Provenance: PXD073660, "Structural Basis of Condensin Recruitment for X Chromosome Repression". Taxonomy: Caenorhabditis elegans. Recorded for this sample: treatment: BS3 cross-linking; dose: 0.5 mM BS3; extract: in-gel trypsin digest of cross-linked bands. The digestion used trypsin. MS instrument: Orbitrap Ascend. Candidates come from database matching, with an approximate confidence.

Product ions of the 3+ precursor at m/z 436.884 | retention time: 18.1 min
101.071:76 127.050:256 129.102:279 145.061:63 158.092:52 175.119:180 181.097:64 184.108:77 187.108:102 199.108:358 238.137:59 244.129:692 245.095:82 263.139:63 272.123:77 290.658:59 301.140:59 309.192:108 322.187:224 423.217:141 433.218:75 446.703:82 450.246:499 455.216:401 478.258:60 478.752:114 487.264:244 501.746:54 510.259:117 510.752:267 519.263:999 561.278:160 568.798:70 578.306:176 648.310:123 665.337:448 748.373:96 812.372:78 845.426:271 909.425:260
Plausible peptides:
1) [Carbamidomethyl]-DVKPM[Oxidation]SQQFR (likely, 80%)
2) D[Carbamidomethyl]VKPM[Oxidation]SQQFR (unlikely, 10%)
Precursor neutral mass: 1307.630 Da
Fragment matches for the first candidate: {"y1": 175.119, "y2": 322.187, "y3": 450.246, "y4": 578.306, "y5": 665.337, "y6": 812.372, "y7": 909.425, "y7++": 455.216, "y8++": 519.263, "y9++": 568.798, "b2": 272.123, "y1-NH3": 158.092, "y3-NH3": 433.218, "y4-NH3": 561.278, "y5-NH3": 648.310, "y6-CH4SO": 748.373, "y7-CH4SO": 845.426, "y7-CH4SO++": 423.217, "y7-NH3++": 446.703, "y8-CH4SO++": 487.264, "y8-H2O++": 510.259, "y8-NH3++": 510.752, "a1": 145.061, "a2": 244.129, "int PM[Oxidation]": 245.095, "immonium Q": 101.071}